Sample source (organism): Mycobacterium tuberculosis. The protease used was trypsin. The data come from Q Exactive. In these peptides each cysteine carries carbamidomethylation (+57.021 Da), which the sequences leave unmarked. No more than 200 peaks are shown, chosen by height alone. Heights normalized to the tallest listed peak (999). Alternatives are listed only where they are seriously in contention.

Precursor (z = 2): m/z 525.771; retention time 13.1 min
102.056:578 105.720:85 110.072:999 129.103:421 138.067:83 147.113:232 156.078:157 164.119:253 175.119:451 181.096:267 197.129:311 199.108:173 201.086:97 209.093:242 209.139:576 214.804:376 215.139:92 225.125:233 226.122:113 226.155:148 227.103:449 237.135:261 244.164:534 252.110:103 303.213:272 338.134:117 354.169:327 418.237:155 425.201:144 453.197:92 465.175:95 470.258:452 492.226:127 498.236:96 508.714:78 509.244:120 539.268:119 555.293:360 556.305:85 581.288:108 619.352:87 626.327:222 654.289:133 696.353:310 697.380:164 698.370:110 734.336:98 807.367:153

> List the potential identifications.
[-17.0265]-QLEAAHDRK (confidence 0.99)

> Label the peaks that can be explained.
y1 147.113
y2 303.213
y3 418.237
y4 555.293
y5 626.327
y6 697.380
y8++ 470.258
b2 225.125
b3 354.169
b4 425.201
y1-H2O 129.103
a2 197.129
immonium E 102.056
immonium H 110.072

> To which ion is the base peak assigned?
The peak at m/z 110.072 is immonium H: the immonium ion of histidine.